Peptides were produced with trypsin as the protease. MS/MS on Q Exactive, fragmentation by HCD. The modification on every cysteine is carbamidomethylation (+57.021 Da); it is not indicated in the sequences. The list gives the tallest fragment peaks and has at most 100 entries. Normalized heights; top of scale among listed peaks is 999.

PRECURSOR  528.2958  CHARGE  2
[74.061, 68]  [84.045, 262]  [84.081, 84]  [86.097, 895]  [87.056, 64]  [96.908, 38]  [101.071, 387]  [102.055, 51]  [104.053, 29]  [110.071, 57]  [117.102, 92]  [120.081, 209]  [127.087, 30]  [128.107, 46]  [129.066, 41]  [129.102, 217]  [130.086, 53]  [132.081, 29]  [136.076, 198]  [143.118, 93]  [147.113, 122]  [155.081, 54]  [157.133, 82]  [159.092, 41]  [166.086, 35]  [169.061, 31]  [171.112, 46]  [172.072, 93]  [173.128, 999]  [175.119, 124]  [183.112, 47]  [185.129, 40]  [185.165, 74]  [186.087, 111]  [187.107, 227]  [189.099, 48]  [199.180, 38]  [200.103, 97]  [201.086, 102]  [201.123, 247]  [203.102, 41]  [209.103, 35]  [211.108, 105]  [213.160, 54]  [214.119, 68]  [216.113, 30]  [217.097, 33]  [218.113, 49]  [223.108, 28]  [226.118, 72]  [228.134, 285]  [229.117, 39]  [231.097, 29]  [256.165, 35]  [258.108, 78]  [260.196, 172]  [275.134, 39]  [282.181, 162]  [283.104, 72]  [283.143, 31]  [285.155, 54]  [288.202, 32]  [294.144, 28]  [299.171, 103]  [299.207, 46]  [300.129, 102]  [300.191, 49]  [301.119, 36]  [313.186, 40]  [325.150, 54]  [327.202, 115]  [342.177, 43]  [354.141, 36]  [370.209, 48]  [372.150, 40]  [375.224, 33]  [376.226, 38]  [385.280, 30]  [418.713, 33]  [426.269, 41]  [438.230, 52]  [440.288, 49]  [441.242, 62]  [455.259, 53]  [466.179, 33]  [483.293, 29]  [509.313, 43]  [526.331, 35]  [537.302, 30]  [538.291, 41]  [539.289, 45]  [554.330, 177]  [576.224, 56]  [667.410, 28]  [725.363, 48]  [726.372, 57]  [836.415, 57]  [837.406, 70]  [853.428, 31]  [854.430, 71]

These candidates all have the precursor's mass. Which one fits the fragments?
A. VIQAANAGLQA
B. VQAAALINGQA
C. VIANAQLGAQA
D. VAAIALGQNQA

B, that is, VQAAALINGQA.

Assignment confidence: confident
Assignments:
- 218.113: y2
- 275.134: y3
- 228.134: b2
- 299.171: b3
- 370.209: b4
- 441.242: b5
- 554.330: b6
- 667.410: b7
- 200.103: y2-H2O
- 201.086: y2-NH3
- 258.108: y3-NH3
- 372.150: y4-NH3
- 211.108: b2-NH3
- 537.302: b6-NH3
- 526.331: a6
- 214.119: int(AAA)
- 256.165: int(AAL)
- 285.155: int(ING)
- 300.129: int(NGQ)
- 327.202: int(AAAL)
- 342.177: int(QAAA)
- 84.045: Imm-Q-NH3
- 86.097: Imm-L/I
- 87.056: Imm-N
- 101.071: Imm-Q